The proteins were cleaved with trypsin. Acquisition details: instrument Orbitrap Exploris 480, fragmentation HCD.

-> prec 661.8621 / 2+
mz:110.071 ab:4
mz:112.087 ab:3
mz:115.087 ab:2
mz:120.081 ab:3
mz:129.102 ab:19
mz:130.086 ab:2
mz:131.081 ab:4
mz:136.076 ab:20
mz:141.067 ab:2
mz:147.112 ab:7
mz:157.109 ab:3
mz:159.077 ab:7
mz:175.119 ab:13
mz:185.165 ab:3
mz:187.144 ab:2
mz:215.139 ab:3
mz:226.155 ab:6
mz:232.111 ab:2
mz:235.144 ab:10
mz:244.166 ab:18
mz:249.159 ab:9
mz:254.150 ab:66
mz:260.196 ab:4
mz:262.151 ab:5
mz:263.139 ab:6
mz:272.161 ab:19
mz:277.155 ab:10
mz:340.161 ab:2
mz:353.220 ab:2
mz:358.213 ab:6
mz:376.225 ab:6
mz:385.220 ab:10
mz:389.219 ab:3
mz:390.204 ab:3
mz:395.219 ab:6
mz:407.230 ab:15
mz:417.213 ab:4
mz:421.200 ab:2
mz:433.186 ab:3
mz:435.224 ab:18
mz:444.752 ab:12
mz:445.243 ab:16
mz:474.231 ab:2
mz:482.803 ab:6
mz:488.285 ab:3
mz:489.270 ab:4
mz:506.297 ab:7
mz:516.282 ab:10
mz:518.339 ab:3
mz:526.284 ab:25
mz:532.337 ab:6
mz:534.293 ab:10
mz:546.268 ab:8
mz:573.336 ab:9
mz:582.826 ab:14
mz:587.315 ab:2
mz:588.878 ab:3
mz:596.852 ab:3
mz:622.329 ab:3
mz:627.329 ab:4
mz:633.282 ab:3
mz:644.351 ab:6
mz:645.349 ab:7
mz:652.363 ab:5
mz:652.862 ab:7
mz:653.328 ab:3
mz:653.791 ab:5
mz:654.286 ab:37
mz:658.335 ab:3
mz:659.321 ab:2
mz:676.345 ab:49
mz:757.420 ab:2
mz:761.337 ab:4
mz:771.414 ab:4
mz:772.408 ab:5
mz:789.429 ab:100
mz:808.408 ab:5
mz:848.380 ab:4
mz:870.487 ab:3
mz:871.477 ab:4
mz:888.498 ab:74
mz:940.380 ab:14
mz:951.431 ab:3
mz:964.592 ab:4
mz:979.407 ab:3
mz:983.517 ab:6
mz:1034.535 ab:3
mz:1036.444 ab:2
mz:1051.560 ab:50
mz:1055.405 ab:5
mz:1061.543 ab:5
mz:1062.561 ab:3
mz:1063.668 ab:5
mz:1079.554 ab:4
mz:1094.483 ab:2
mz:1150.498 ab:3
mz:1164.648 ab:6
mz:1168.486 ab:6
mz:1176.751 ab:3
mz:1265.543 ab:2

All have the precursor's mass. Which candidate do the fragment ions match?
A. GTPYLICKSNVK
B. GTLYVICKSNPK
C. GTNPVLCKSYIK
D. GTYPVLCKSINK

B fits best. Looking at matched b and y ions, we get 6 for A, 19 for B, 5 for C and 5 for D.

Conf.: 0.99
Peak annotations:
129.102  y1-18
130.086  y1-17
131.081  a2
136.076  immonium Y
141.067  b2-18
147.112  y1
159.077  b2
187.144  int. TL-28
215.139  int. TL
226.155  y2-18
232.111  int. CK
235.144  int. YV-28
244.166  y2
249.159  int. LY-28
254.150  b3-18
263.139  int. YV
272.161  b3
277.155  int. LY
358.213  y3
376.225  int. LYV
395.219  y7(2+)
407.230  a4
417.213  b4-18
433.186  int. CKSN
435.224  b4
444.752  y8(2+)
445.243  y4
506.297  a5
516.282  b5-18
526.284  y9(2+)
534.293  b5
573.336  y5
582.826  y10(2+)
658.335  y6-18
659.321  y6-17
676.345  y6
771.414  y7-18
772.408  y7-17
789.429  y7
870.487  y8-18
871.477  y8-17
888.498  y8
1034.535  y9-17
1051.560  y9
1061.543  b10-18
1079.554  b10
1164.648  y10
Probably mixed in: RLDMMNSMGNR [z=2] - y1 175.119, b3 385.220, b7 848.380, y8 940.380, b9 1036.444, y9 1055.405, y10 1168.486